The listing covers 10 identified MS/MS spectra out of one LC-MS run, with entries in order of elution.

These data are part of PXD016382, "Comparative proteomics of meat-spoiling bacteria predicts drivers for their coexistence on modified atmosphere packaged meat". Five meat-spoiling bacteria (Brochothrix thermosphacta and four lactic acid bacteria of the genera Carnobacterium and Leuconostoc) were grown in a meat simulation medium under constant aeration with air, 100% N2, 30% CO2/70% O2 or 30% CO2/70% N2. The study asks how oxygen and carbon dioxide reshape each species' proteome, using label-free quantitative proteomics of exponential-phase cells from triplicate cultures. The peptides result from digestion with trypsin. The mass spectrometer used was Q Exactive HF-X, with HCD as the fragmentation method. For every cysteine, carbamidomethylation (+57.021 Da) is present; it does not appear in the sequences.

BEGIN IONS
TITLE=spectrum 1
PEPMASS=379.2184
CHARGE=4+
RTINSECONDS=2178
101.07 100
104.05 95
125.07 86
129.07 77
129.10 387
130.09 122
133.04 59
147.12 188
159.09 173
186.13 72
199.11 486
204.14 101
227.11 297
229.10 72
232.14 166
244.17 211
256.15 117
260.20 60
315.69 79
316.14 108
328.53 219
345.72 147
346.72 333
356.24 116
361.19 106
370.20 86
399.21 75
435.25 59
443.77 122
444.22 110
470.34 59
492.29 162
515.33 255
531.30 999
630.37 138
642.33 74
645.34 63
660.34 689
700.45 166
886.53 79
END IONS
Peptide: KSPMSPWGKPTLGK
Chance of being right: 0.90
Also possible: n/a
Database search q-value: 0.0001
Taxon: Brochothrix thermosphacta
Labelled peaks:
M immonium 104.05
y_1-H2O 129.10
y_1-NH3 130.09
y_1 147.12
W immonium 159.09
y_2-H2O 186.13
b_2-NH3 199.11
y_2 204.14
internal SPM 316.14
y_9 3+ 328.53
y_8-NH3 2+ 435.25
y_8 2+ 443.77
y_9 2+ 492.29
y_5 515.33
y_7 700.45
y_8 886.53

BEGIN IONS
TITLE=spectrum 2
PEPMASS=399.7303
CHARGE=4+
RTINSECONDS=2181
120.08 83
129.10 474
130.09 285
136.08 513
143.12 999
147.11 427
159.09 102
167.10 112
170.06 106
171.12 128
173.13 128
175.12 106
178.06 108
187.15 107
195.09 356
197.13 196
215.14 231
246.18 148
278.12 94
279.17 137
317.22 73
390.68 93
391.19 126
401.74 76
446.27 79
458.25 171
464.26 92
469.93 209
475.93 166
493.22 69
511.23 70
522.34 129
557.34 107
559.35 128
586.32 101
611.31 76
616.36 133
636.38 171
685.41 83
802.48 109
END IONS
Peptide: GLGHTGGTIDKLEAVK
Chance of being right: 0.99
Also possible: n/a
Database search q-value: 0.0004
Labelled peaks:
y_1-H2O 129.10
y_1-NH3 130.09
a_2 143.12
y_1 147.11
b_2 171.12
y_2 246.18
y_3 317.22
y_7 2+ 401.74
y_4 446.27
y_14 3+ 475.93
y_5 559.35
y_12 2+ 616.36
y_7 802.48

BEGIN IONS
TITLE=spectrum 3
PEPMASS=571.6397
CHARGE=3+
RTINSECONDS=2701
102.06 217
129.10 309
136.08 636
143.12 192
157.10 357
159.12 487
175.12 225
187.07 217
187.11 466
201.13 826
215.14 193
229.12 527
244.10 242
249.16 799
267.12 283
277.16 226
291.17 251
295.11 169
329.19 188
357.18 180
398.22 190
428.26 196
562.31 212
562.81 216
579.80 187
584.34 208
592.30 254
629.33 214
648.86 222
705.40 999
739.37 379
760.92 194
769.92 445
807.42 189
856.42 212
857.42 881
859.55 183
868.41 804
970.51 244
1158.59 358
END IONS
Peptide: VGEGIVSTIGSSVEHNK
Chance of being right: 0.99
Also possible: n/a
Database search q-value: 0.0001
Taxon: Brochothrix thermosphacta
Labelled peaks:
E immonium 102.06
a_2 129.10
b_2 157.10
internal GEG 244.10
internal GEGI 357.18
y_3 398.22
y_11 2+ 579.80
y_12 2+ 629.33
y_16 2+ 807.42
y_8 857.42
y_9 970.51
y_11 1158.59

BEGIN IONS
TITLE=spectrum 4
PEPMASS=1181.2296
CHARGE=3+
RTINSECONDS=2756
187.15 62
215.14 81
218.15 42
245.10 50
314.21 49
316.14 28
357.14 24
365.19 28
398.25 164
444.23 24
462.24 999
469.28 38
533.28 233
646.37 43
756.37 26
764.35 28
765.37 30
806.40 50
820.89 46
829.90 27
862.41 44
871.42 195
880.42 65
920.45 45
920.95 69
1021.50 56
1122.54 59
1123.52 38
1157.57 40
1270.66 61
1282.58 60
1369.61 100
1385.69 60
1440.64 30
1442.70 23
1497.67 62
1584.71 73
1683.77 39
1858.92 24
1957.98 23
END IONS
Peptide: TIVYNVNHSELDGSETVVSGASCTTNCLAPM(ox)AK
Chance of being right: 0.99
Also possible: n/a
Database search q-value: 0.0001
Labelled peaks:
a_2 187.15
b_2 215.14
y_2 218.15
internal PM(ox) 245.10
b_3 314.21
internal APM(ox) 316.14
y_3 365.19
y_4-CH4SO 398.25
y_4-H2O 444.23
y_4 462.24
y_5-CH4SO 469.28
y_5 533.28
y_6 646.37
b_14-H2O 2+ 756.37
b_14 2+ 765.37
y_7 806.40
b_15-H2O 2+ 820.89
b_15 2+ 829.90
b_16-H2O 2+ 871.42
b_16 2+ 880.42
y_8 920.45
b_17-H2O 2+ 920.95
y_9 1021.50
y_10 1122.54
b_10 1157.57
b_11 1270.66
y_11 1282.58
y_12 1369.61
b_12 1385.69
y_13 1440.64
b_13 1442.70
y_14 1497.67
y_15 1584.71
y_16 1683.77
b_17 1858.92
b_18 1957.98

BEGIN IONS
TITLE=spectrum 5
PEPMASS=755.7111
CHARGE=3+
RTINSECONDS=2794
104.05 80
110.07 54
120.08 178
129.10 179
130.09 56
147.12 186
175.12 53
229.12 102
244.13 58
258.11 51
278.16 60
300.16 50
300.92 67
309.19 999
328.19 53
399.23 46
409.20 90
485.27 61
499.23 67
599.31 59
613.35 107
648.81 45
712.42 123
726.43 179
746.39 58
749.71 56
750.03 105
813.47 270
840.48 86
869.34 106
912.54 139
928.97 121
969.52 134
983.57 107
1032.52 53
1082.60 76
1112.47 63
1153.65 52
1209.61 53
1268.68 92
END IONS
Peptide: RAGINTVQELADKSEEDMMK
Chance of being right: 0.99
Also possible: n/a
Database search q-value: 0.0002
Taxon: Brochothrix thermosphacta
Labelled peaks:
M immonium 104.05
y_1-H2O 129.10
y_1-NH3 130.09
y_1 147.12
y_2 278.16
internal LAD 300.16
y_3 409.20
b_9 2+ 485.27
y_8 2+ 499.23
b_6 613.35
y_11 2+ 648.81
b_7 712.42
parent-H2O 3+ 749.71
parent-NH3 3+ 750.03
b_8 840.48
y_7 869.34
b_17 2+ 928.97
b_9 969.52
b_10 1082.60
y_9 1112.47
b_11 1153.65
b_12 1268.68

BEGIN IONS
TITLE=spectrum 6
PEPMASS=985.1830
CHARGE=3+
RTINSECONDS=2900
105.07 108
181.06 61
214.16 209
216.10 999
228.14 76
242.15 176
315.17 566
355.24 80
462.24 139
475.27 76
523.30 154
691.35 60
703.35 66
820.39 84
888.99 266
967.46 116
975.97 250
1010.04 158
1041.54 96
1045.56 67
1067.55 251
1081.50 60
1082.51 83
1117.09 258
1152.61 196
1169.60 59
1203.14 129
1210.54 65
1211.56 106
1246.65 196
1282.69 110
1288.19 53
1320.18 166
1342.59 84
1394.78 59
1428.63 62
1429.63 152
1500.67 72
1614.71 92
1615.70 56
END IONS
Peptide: SQVFSTAVDNQPAVDIHVLQGERPM(ox)AK
Chance of being right: 0.90
Also possible: n/a
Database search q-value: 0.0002
Taxon: Brochothrix thermosphacta
Labelled peaks:
internal LQ-CO 214.16
b_2 216.10
internal QV 228.14
internal LQ 242.15
b_3 315.17
b_4 462.24
b_7-H2O 703.35
y_16 2+ 888.99
y_18 2+ 1010.04
y_9 1045.56
y_19 2+ 1067.55
y_20 2+ 1117.09
y_21 2+ 1152.61
y_22 2+ 1203.14
b_23 2+ 1246.65
y_24-CH4SO 2+ 1288.19
y_24 2+ 1320.18
y_12 1394.78

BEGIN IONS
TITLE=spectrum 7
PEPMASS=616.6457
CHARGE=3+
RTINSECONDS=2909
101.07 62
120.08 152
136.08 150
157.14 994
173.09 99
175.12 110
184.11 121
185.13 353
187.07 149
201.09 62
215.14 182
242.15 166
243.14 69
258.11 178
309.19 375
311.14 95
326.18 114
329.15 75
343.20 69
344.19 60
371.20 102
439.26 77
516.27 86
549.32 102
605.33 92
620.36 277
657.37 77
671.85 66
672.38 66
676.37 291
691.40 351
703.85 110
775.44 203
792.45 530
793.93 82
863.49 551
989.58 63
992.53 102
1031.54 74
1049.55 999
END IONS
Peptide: EAAGLFDVSHM(ox)GEITVR
Chance of being right: 0.90
Also possible: n/a
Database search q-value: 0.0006
Taxon: Brochothrix thermosphacta
Labelled peaks:
F immonium 120.08
a_2 173.09
y_1 175.12
b_2 201.09
y_5 2+ 309.19
b_4-H2O 311.14
b_4 329.15
y_6-NH3 657.37
y_12-CH4SO 2+ 671.85
y_12 2+ 703.85
Probably mixed in: ELTLVASSLGGGK (2+, m/z 616.36): b_2 243.14, b_3 344.19, y_7 605.33, y_8 676.37, y_9 775.44, y_11 989.58

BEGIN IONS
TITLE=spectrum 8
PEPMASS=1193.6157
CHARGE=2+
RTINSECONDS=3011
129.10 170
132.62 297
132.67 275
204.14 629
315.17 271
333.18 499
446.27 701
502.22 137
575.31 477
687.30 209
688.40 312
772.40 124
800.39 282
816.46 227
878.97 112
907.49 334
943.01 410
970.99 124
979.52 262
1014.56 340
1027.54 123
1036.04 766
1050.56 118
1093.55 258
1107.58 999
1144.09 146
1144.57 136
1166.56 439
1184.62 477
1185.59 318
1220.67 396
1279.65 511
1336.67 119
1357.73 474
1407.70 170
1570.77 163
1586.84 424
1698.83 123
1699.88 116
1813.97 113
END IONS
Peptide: VTDGEAGGITQHIGAYQLELEGK
Chance of being right: 0.99
Also possible: n/a
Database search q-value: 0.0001
Taxon: Brochothrix thermosphacta
Labelled peaks:
y_1-H2O 129.10
y_2 204.14
y_3-H2O 315.17
y_3 333.18
y_4 446.27
b_5 502.22
y_5 575.31
b_8 687.30
y_6 688.40
a_9 772.40
b_9 800.39
y_7 816.46
y_16 2+ 878.97
y_17 2+ 907.49
y_18 2+ 943.01
b_19 2+ 970.99
y_8 979.52
y_20 2+ 1036.04
y_9 1050.56
y_21 2+ 1093.55
y_10 1107.58
y_22 2+ 1144.09
b_12 1166.56
parent-H2O 2+ 1184.62
y_11 1220.67
b_13 1279.65
b_14 1336.67
y_12 1357.73
b_15 1407.70
b_16 1570.77
y_14 1586.84
b_17 1698.83
y_17 1813.97

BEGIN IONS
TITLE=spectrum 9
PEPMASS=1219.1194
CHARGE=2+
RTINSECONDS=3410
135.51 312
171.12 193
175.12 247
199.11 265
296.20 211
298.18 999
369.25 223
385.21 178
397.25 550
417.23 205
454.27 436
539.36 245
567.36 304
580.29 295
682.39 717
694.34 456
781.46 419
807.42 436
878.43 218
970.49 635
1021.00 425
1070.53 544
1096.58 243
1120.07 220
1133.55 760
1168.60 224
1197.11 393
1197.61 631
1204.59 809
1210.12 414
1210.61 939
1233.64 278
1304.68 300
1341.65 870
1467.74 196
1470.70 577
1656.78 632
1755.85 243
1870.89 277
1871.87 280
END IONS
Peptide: TPVVGIDVWEHAYYLNYQNR
Chance of being right: 0.99
Also possible: n/a
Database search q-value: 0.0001
Taxon: Brochothrix thermosphacta
Labelled peaks:
a_2 171.12
y_1 175.12
b_2 199.11
internal PVV 296.20
b_3 298.18
a_4 369.25
internal VGID 385.21
b_4 397.25
y_3 417.23
b_5 454.27
a_6 539.36
b_6 567.36
y_4 580.29
b_7 682.39
y_5 694.34
b_8 781.46
y_6 807.42
y_13 2+ 878.43
y_7 970.49
y_16 2+ 1021.00
y_17 2+ 1070.53
b_10 1096.58
y_18 2+ 1120.07
y_8 1133.55
y_19 2+ 1168.60
y_9 1204.59
parent-NH3 2+ 1210.61
b_11 1233.64
b_12 1304.68
y_10 1341.65
b_13 1467.74
y_11 1470.70
y_12 1656.78
y_13 1755.85

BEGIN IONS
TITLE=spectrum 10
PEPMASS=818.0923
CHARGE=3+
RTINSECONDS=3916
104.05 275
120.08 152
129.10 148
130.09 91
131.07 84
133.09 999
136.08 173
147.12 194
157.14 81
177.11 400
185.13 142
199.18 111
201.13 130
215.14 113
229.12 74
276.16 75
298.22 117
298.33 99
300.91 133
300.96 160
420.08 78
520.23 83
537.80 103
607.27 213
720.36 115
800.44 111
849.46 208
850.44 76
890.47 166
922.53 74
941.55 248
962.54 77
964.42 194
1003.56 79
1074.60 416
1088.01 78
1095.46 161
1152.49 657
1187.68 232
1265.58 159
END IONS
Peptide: YKELQDIIAILGMDEISDEEK
Chance of being right: 0.99
Also possible: n/a
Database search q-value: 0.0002
Taxon: Brochothrix thermosphacta
Labelled peaks:
M immonium 104.05
y_1-H2O 129.10
y_1-NH3 130.09
Y immonium 136.08
y_1 147.12
internal IA-CO 157.14
internal IA 185.13
internal IS 201.13
internal DI 229.12
y_2 276.16
internal IIA 298.22
y_4 520.23
b_9 2+ 537.80
y_5 607.27
y_6 720.36
b_7 890.47
y_8 964.42
b_8 1003.56
b_9 1074.60
y_9 1095.46
y_10 1152.49
b_10 1187.68
y_11 1265.58